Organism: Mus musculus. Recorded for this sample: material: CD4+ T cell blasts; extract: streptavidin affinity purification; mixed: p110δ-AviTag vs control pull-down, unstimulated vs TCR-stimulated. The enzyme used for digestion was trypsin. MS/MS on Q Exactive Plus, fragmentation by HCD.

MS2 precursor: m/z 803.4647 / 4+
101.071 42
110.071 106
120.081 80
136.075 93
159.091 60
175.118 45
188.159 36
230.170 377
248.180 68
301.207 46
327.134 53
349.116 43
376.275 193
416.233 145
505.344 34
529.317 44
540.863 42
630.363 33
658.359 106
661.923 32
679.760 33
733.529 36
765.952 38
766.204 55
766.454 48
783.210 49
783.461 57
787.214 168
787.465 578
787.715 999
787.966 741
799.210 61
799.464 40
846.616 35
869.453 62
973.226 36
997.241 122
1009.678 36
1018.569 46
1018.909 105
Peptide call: [TMT6plex]-ADLEM[Oxidation]QIENLK[TMT6plex]EELAYLK[TMT6plex]K[TMT6plex]
Probability correct: 99%
Close rivals: none
Modified residues: a TMT 6/10/11-plex tag on the N-terminus, oxidation on M5, a TMT 6/10/11-plex tag on K11, a TMT 6/10/11-plex tag on K18 and a TMT 6/10/11-plex tag on K19 | Elemental formula: C133[13C]16H248N28[15N]4O42S | Calculated mass: 3209.8393 Da | Precursor error: -3.0 ppm | Explained intensity: 75% | Backbone bonds with an ion: 10 of 18 | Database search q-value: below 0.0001 | Neutral mass: 3209.830 Da | Order taken from the database: M5-E12, E13-L14
What each peak is: immonium Q at 101.071 | immonium Y at 136.075 | cleaved tag at 230.170 | b1 at 301.207 | y1 at 376.275 | b2 at 416.233 | y4^2 at 505.344 | b3 at 529.317 | y5^2 at 540.863 | a4 at 630.363 | b4 at 658.359 | y7^2 at 661.923 | y2 at 733.529 | p-CH4SO^4 at 787.465 | p-CH4SO^4 13C at 787.715 | p-CH4SO^4 13C2 at 787.966 | p-NH3^4 at 799.210 | p-NH3^4 13C at 799.464 | y3 at 846.616 | b6-CH4SO at 869.453 | y4 at 1009.678